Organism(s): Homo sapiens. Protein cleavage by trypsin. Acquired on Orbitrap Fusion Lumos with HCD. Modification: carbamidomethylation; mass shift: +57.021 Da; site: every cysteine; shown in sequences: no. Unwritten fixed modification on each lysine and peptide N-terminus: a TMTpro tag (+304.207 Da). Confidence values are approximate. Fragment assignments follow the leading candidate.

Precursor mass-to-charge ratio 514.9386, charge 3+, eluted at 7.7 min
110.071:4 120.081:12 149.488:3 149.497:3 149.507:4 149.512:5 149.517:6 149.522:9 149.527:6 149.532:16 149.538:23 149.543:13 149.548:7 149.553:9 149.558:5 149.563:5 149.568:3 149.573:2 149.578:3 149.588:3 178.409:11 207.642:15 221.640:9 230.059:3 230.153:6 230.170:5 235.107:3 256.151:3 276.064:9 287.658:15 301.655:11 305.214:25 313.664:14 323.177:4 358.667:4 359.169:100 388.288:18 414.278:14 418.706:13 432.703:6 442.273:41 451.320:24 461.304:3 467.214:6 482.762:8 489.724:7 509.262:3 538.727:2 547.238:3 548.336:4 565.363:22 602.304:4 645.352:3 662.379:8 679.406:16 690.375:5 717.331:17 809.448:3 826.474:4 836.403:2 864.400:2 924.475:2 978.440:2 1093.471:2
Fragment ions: [(110.071, "immonium H"), (120.081, "immonium F"), (221.640, "b1^2"), (276.064, "CD internal"), (301.655, "b2^2"), (305.214, "intact tag"), (359.169, "b3^2"), (414.278, "a1"), (432.703, "b4^2"), (442.273, "b1"), (451.320, "y1"), (489.724, "b5^2"), (509.262, "parent-NH3^3"), (548.336, "y2-NH3"), (565.363, "y2"), (602.304, "b2"), (662.379, "y3-NH3"), (679.406, "y3"), (717.331, "b3"), (809.448, "y4-NH3"), (826.474, "y4"), (836.403, "a4"), (864.400, "b4"), (924.475, "y5-NH3"), (978.440, "b5")]
Rank 1: HCDFNNK (near certain)
Molecular formula: C54[13C]14H105N15[15N]4O19S
Precursor mass error: +2.2 ppm
Cleavages seen: 6 of 6
Source protein: Zinc finger protein 462 (ZNF462, Q96JM2)
Neutral mass: 1541.794 Da
Order not shown by the fragments: none